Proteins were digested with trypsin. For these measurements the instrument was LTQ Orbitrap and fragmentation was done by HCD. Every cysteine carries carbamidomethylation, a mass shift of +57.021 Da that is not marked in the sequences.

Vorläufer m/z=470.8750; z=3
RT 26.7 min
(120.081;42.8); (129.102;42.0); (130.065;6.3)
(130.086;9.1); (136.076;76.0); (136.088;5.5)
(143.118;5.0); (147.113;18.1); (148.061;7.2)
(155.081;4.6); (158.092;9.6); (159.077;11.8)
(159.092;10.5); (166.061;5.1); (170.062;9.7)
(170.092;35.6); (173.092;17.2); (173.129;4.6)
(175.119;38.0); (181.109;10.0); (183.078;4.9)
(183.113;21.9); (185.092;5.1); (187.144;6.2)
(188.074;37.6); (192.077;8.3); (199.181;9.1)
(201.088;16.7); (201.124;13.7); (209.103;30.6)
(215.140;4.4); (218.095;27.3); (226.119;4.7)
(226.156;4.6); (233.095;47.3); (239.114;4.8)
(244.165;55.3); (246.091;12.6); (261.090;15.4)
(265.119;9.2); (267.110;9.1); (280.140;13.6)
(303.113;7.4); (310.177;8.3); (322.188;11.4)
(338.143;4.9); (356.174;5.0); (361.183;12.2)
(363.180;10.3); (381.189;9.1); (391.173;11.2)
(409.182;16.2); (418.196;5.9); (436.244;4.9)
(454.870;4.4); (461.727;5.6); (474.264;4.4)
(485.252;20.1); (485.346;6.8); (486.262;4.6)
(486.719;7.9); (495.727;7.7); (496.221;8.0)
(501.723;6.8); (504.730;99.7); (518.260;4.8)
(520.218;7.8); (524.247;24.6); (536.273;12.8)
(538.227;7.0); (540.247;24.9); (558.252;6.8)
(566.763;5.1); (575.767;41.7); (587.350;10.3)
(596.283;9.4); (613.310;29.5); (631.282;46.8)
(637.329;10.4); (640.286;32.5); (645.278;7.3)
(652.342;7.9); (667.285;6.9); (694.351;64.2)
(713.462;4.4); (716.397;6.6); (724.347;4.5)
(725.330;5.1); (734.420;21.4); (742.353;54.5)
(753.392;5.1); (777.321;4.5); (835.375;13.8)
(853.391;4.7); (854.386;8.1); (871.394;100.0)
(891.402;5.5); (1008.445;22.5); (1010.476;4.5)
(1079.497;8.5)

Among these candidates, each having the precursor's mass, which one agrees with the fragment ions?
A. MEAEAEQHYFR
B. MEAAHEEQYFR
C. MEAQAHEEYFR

B, peptide MEAAHEEQYFR. In terms of matched b and y ions, the counts are 8 for A, 13 for B and 8 for C.

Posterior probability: 99%
Ion assignments: 120.081 [F immonium] | 136.076 [Y immonium] | 158.092 [y1-NH3] | 173.092 [int. EA-CO] | 175.119 [y1] | 181.109 [int. AH-CO] | 183.078 [int. EA-H2O] | 201.088 [int. EA] | 209.103 [int. AH] | 233.095 [a2] | 239.114 [int. HE-CO] | 261.090 [b2] | 267.110 [int. HE] | 280.140 [int. AAH] | 322.188 [y2] | 409.182 [int. EAAH] | 485.252 [y3] | 495.727 [y7-H2O(2+)] | 496.221 [y7-NH3(2+)] | 504.730 [y7(2+)] | 540.247 [y8(2+)] | 566.763 [y9-H2O(2+)] | 575.767 [y9(2+)] | 596.283 [y4-NH3] | 613.310 [y4] | 631.282 [y10-H2O(2+)] | 640.286 [y10(2+)] | 724.347 [y5-H2O] | 725.330 [y5-NH3] | 742.353 [y5] | 853.391 [y6-H2O] | 871.394 [y6] | 1008.445 [y7] | 1079.497 [y8]